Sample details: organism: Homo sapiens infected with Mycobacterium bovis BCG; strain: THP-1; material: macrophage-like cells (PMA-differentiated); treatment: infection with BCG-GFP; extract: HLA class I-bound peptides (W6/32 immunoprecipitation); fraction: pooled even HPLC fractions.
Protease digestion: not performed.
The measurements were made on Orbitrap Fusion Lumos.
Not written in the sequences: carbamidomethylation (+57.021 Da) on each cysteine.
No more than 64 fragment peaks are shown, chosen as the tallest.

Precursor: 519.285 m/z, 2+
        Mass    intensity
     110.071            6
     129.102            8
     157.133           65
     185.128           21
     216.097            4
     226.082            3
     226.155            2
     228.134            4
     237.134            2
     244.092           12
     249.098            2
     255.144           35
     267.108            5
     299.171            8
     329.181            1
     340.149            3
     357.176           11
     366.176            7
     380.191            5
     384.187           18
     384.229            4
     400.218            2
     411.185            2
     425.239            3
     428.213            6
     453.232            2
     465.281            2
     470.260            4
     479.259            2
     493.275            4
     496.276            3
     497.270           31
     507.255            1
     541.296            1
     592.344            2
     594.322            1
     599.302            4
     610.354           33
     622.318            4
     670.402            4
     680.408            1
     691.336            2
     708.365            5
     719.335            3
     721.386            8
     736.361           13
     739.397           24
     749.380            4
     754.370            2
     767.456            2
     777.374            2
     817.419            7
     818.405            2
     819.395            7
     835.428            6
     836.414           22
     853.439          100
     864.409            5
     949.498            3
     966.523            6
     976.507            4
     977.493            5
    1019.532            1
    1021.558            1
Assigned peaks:
ion	m/z
H immonium	110.071
a2	157.133
b2	185.128
int(DQ-CO)	216.097
int(DQ)	244.092
int(IDQ)	357.176
y3-H2O	366.176
y3	384.187
a4	400.218
b4-NH3	411.185
b4	428.213
int(IDQL)	470.260
y4-H2O	479.259
y4	497.270
b5	541.296
y5-H2O	592.344
y5	610.354
y6-NH3	721.386
y7-H2O	835.428
y7-NH3	836.414
y7	853.439
y8-NH3	949.498
y8	966.523
Sequence: AIDQLILDH, near certain, 99%
Mods: none
Elemental formula: C46H76N12O15
Share of listed intensity explained: 65%
Cleavages seen: 5 of 8
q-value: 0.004
Precursor neutral mass: 1036.555 Da